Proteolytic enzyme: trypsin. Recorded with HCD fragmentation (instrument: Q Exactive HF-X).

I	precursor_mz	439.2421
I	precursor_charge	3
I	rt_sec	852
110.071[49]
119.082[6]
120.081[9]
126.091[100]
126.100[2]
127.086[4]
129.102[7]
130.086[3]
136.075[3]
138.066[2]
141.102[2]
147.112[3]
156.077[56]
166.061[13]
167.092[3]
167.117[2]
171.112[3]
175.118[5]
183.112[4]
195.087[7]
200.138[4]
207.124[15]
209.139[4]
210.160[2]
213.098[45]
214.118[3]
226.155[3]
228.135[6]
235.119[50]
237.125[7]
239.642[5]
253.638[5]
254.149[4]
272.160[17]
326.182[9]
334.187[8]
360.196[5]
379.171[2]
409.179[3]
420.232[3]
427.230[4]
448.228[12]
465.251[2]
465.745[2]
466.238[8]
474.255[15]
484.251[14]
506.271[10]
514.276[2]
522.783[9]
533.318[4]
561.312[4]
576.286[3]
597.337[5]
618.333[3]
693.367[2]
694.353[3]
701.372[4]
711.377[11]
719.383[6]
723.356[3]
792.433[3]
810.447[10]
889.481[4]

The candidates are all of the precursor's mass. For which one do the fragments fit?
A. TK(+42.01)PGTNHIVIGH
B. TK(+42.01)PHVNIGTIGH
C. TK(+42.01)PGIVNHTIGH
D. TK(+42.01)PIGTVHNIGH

B

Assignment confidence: firm, 99%
Peak annotations:
| m/z | ion |
|---|---|
| 110.071 | imm(H) |
| 126.091 | imm(K(ac)-NH3) |
| 138.066 | y1-H2O |
| 156.077 | y1 |
| 171.112 | int IG |
| 195.087 | y2-H2O |
| 200.138 | int NI-CO |
| 207.124 | int PH-CO |
| 213.098 | y2 |
| 214.118 | y4++ |
| 228.135 | int NI |
| 235.119 | int PH |
| 253.638 | b4++ |
| 254.149 | b2-H2O |
| 272.160 | b2 |
| 326.182 | y3 |
| 334.187 | int PHV |
| 360.196 | b6++ |
| 427.230 | y4 |
| 448.228 | int PHVN |
| 465.251 | y9-H2O++ |
| 465.745 | y9-NH3++ |
| 466.238 | y5-H2O |
| 474.255 | y9++ |
| 484.251 | y5 |
| 506.271 | b4 |
| 522.783 | y10++ |
| 561.312 | int PHVNI |
| 597.337 | y6 |
| 618.333 | int PHVNIG |
| 693.367 | y7-H2O |
| 694.353 | y7-NH3 |
| 701.372 | b6-H2O |
| 711.377 | y7 |
| 719.383 | b6 |
| 792.433 | y8-H2O |
| 810.447 | y8 |
| 889.481 | b8 |